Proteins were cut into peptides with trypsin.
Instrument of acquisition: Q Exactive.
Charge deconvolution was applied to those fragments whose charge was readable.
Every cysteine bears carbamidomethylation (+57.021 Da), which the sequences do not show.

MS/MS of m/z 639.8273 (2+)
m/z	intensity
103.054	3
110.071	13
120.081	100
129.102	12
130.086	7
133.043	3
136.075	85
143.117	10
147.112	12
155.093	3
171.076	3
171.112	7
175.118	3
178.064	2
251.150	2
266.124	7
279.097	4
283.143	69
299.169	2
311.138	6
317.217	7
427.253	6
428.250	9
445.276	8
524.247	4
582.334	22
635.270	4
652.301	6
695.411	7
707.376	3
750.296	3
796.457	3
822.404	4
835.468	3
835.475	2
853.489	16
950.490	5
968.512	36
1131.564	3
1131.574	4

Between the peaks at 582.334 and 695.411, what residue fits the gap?
The gap equals 113.077 and corresponds to leucine or isoleucine (L/I), which has a residue mass of 113.084.

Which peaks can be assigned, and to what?
y1 +K 147.112, y3 +GL 317.217, y4 +Q 445.276, y5 +H 582.334, y6 +I 695.411, y7 +T 796.457, y8 +G 853.489, y9 +D 968.512, y10 +Y 1131.574, b2 +FY 311.138, y1-18 129.102, y1-17 130.086, y4-17 428.250, y8-18 835.475, a2 283.143, int. GL-28 143.117, int. GL 171.112, int. IH 251.150, int. HQ 266.124, int. YD 279.097, int. QGL 299.169, immonium H 110.071, immonium F 120.081, immonium Y 136.075

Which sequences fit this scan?
FYDGTIHQGLK
P(correct): 99%
Lower-ranked matches: none

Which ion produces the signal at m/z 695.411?
Ion y6 is the peak at m/z 695.411: the last 6 residues (IHQGLK), charge 1+.

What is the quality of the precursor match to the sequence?
Calculated m/z 639.8275 implies an error of -0.3 ppm.

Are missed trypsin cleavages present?
No missed cleavages.

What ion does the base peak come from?
The peak at m/z 120.081 comes from immonium F, that is, the immonium ion of phenylalanine.